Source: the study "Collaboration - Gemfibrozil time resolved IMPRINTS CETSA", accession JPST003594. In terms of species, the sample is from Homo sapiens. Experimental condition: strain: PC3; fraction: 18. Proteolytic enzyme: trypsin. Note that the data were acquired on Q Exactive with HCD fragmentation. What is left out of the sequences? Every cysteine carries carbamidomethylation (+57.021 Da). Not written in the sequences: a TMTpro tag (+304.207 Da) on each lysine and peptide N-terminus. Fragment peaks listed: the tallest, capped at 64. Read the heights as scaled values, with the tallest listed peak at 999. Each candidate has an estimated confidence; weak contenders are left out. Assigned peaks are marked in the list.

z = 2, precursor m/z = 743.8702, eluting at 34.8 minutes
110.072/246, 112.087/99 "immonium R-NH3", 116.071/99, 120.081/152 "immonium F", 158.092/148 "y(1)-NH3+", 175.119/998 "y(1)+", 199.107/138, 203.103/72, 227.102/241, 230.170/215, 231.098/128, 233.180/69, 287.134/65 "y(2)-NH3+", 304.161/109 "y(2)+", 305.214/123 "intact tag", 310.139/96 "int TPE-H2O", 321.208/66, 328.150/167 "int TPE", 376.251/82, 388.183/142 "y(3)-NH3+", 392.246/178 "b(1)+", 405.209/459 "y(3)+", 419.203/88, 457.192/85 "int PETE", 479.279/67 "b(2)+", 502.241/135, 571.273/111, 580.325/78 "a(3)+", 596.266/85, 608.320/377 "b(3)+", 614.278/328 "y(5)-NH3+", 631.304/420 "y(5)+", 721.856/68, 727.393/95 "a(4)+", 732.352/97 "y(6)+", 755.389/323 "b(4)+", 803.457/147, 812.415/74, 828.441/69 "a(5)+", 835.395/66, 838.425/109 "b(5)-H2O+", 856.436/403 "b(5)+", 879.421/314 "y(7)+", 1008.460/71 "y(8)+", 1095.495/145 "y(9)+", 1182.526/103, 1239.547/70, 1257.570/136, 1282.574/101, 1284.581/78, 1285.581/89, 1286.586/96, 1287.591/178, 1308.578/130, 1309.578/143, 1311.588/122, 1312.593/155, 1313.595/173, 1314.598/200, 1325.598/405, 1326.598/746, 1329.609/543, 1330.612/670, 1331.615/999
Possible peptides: {"SSEFTPETER": 0.99}
PTMs: only the fixed ones
Formula: C57[13C]7H100N14[15N]2O24
Monoisotopic mass: 1485.7272 Da
Backbone bonds with an ion: 8 of 9
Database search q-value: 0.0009
From protein: Protein phosphatase 1H (PPM1H, Q9ULR3)
Location: 303-312
Taxon: Homo sapiens
Measured neutral mass: 1485.726 Da
Order not shown by the fragments: P6-E7